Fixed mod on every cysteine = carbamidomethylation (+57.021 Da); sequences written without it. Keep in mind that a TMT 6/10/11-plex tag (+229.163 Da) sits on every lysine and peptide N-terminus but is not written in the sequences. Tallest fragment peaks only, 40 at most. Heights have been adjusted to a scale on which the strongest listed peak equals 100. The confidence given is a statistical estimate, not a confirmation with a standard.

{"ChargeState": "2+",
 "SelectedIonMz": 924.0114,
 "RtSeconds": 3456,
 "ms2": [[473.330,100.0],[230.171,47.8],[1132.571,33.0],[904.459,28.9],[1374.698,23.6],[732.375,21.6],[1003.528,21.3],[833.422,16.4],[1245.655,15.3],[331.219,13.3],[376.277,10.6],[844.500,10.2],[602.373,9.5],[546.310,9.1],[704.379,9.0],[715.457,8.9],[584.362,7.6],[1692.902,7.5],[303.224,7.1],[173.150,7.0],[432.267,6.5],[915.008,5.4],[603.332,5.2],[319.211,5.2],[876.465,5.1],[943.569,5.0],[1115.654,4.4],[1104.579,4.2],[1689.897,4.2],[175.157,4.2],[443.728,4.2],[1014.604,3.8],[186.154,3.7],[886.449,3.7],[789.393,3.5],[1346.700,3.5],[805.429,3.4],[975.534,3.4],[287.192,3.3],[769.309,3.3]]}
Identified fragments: 376.277 y1 | 473.330 y2 | 602.373 y3 | 715.457 y4 | 844.500 y5 | 943.569 y6 | 1014.604 y7 | 1115.654 y8 | 331.219 b1 | 432.267 b2 | 546.310 b3 | 603.332 b4 | 732.375 b5 | 833.422 b6 | 904.459 b7 | 1003.528 b8 | 1132.571 b9 | 1245.655 b10 | 1374.698 b11 | 584.362 y3-H2O | 886.449 b7-H2O | 303.224 a1 | 704.379 a5 | 805.429 a6 | 876.465 a7 | 975.534 a8 | 1104.579 a9 | 1346.700 a11 | 915.008 precursor-H2O++ | 230.171 whole tag
Top hit: TTNGETAVELEPK (99%)
PTMs: only the fixed ones
Chemical formula: C74[13C]8H137N17[15N]2O28
Monoisotopic mass: 1846.0090 Da
Intensity explained: 91%
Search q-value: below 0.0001
Protein: Recombination repair protein 1 (Rrp1, P27864)
Location: 289-301
Order not shown by the fragments: none

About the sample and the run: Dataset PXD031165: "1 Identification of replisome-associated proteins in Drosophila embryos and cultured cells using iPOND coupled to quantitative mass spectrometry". In terms of species, the sample is from Drosophila melanogaster. The sample: extract: iPOND streptavidin pull-down of EdU-labelled nascent chromatin; multiplexed conditions: EdU pulse and thymidine chase replicates. Proteolysis was carried out with trypsin. Fragmentation by HCD.